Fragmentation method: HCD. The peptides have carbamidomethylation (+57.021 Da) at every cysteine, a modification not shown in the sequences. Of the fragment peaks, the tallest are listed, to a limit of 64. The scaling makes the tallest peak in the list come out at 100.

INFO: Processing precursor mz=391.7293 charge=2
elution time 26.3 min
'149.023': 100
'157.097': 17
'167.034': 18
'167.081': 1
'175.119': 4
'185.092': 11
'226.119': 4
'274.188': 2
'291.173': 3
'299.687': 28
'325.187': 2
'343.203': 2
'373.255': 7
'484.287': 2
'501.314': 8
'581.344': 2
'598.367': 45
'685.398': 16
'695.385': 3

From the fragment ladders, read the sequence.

In neutral form, the 2+ precursor at m/z 391.7293 has a mass of 781.444 Da.

y series, read from the C-terminus, starting from water plus a proton (19.018):
y1 175.119: +156.101 = R
y2 274.188: +99.069 = V
y3 373.255: +99.067 = V
y4 501.314: +128.059 = Q
y5 598.367: +97.053 = P
y6 685.398: +87.031 = S
Between the last y ion and the whole peptide (MH+): 97.05 = P

The matching peptide is PSPQVVR; 781.445 Da is its calculated mass.

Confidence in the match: almost certain
Fragment matches: {"157.097": "a2", "167.081": "b2-H2O", "175.119": "y1", "185.092": "b2", "226.119": "internal PQ", "274.188": "y2", "291.173": "y5-NH3++", "299.687": "y5++", "325.187": "internal PQV", "343.203": "y6++", "373.255": "y3", "484.287": "y4-NH3", "501.314": "y4", "581.344": "y5-NH3", "598.367": "y5", "685.398": "y6"}